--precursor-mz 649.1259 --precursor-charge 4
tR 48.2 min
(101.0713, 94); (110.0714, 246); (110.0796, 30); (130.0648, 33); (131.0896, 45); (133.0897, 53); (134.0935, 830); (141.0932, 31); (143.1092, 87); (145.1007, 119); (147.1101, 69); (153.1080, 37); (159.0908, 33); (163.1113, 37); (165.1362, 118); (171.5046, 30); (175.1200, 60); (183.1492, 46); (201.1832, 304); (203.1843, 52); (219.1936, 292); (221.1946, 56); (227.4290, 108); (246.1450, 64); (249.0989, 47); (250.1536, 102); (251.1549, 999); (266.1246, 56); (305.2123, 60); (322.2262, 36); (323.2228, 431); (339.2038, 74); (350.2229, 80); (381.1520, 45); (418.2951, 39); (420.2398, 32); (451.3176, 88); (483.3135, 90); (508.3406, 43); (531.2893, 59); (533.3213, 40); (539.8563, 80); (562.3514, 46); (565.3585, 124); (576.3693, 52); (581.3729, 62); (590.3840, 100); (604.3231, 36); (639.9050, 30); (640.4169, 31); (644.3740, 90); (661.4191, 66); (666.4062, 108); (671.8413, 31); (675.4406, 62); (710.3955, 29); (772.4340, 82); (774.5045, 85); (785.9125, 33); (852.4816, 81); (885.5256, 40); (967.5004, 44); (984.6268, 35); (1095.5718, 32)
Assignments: 175.1200: y1 +R | 531.2893: y4 +ENL | 644.3740: y5 +L | 772.4340: y6 +Q | 885.5256: y7 +L | 418.2951: b1 +[iTRAQ8plex]-L | 533.3213: b2 +D | 483.3135: b3^2 +K[iTRAQ8plex] | 539.8563: b4^2 +L | 590.3840: b5^2 +T | 639.9050: b6^2 +V | 581.3729: b5-H2O^2 | 101.0713: imm(Q) | 305.2123: cleaved tag
Proposed peptide: [iTRAQ8plex]-LDK[iTRAQ8plex]LTVTSQNLQLENLR
Posterior probability: 90%
Modifications: an iTRAQ 8-plex tag on the N-terminus and an iTRAQ 8-plex tag on K3; Chemical formula: C99[13C]14H197N31[15N]2O35; Share of listed intensity explained: 14%; Bonds covered: 11 of 16; Protein match: Ia antigen-associated invariant chain (CD74, A0A8C2N5J6); Residues the ladder does not order: T7-N10, E14-L16

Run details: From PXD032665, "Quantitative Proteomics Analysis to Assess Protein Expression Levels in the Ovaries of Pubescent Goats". Sampled organism(s): Capra hircus. The sample: strain: Anhui white goat; material: ovary; itraq mix: prepubertal and pubertal ovaries. Digested with trypsin. The instrument in this experiment was Q Exactive HF.